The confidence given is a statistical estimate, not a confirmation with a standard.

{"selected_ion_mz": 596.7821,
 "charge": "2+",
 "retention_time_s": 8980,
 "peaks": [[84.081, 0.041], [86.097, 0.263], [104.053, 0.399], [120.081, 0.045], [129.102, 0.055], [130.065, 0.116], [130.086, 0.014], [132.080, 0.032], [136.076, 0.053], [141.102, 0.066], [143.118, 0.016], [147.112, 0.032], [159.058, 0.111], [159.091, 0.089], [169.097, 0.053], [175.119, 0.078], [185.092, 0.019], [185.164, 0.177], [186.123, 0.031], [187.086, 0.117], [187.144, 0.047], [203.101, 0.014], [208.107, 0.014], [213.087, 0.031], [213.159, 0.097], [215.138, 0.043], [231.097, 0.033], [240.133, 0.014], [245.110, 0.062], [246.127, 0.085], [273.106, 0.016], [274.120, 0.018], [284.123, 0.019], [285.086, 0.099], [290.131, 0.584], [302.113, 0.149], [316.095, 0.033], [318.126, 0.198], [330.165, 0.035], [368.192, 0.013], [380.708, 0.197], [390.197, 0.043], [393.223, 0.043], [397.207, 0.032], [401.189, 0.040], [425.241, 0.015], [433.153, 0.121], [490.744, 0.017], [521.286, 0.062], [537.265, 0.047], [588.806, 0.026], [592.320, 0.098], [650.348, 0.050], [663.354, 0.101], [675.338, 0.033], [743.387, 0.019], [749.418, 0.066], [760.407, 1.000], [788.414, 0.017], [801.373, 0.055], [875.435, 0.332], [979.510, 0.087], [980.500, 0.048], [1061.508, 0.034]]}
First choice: MWDPAAQAFR
Estimated probability: 99%
Also possible: none in contention
Monoisotopic mass: 1191.5495 Da; Mass error: +0.1 ppm; Backbone bonds with an ion: 8 of 9; Precursor neutral mass: 1191.550 Da; Stretches of unproven order: A8-F9
Peak labels: 104.053 immonium M; 120.081 immonium F; 141.102 internal PA-28; 159.091 immonium W; 169.097 internal PA; 175.119 y1; 185.092 internal DP-28; 213.087 internal DP; 240.133 internal PAA; 274.120 internal WD-28; 284.123 internal DPA; 290.131 a2; 302.113 internal WD; 318.126 b2; 368.192 internal PAAQ; 380.708 y7^2; 393.223 y3; 433.153 b3; 521.286 y4; 592.320 y5; 663.354 y6; 743.387 y7-17; 760.407 y7; 875.435 y8; 1061.508 y9

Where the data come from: Source species: Homo sapiens. Fragmented using HCD.